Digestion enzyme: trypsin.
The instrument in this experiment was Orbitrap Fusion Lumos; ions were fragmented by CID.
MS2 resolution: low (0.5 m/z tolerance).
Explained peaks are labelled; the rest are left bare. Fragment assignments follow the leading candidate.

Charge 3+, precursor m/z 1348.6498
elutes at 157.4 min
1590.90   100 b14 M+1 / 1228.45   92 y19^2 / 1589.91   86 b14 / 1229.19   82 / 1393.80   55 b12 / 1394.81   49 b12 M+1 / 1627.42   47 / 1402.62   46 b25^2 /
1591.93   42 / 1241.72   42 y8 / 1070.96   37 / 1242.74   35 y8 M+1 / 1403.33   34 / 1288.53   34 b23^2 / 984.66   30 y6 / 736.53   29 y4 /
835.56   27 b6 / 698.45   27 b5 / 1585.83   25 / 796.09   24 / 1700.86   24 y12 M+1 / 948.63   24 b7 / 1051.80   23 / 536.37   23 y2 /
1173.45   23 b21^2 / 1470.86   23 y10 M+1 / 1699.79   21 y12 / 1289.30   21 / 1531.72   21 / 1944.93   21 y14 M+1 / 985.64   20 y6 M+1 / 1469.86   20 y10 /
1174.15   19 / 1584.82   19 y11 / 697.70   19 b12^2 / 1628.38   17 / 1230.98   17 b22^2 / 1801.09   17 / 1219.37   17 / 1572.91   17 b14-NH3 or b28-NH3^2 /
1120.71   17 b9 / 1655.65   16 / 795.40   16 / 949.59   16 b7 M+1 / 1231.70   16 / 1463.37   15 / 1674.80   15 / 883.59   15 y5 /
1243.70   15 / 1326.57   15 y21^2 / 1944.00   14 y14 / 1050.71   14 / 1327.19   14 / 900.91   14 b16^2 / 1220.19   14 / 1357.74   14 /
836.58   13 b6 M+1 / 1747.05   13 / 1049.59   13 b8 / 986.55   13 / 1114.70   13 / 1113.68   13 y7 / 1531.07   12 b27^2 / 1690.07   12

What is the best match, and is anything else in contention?
[TMT6plex]-SQGPVHITAGSEPVPIGEDEDDDLDQETFSIC[Carbamidomethyl]K[TMT6plex] 0.99

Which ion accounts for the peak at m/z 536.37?
The peak at m/z 536.37 comes from y2, that is, the last 2 residues (CK), charge 1+.